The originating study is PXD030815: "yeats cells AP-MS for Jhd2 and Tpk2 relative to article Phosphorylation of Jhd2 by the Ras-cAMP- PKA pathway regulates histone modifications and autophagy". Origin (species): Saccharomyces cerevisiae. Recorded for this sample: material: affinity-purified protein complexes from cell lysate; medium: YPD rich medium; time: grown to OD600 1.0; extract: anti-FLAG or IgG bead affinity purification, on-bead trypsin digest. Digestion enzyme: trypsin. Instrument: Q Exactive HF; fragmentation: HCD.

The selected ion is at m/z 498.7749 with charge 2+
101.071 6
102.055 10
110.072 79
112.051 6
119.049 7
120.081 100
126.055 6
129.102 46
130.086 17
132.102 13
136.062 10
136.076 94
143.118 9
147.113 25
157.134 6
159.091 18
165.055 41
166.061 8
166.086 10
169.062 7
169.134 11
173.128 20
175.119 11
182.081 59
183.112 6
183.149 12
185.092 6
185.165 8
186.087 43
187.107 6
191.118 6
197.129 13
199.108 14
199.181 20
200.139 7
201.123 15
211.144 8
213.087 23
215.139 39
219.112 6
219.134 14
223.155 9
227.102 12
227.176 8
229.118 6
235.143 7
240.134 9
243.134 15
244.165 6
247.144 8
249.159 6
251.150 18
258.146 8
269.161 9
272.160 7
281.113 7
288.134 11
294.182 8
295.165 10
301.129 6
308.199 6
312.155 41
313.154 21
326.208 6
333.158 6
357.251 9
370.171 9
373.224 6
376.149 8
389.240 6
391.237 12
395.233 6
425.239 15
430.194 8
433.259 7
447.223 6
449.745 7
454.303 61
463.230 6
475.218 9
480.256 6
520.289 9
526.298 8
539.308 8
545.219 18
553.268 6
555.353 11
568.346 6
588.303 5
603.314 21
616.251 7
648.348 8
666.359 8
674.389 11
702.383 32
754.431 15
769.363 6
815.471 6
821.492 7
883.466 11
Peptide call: IEWNPPIK, probability 0.90
Mods: none; Chemical formula: C48H73N11O12; Calculated monoisotopic mass: 995.5440 Da; Explained intensity: 18%; Taxon: Saccharomyces cerevisiae; Residues the ladder does not order: P6-I7
What each peak is: 147.113 = y1, 357.251 = y3, 454.303 = y4, 568.346 = y5, 754.431 = y6, 883.466 = y7, 243.134 = b2, 129.102 = y1-18, 130.086 = y1-17, 215.139 = a2, 102.055 = immonium E, 159.091 = immonium W
Likely co-fragmented peptide: KEGDDAPESPDIHFEPVVHLEK (5+, m/z 498.45): 258.146 = b2, 389.240 = y3, 430.194 = b4, 526.298 = y4, 545.219 = b5, 821.492 = y7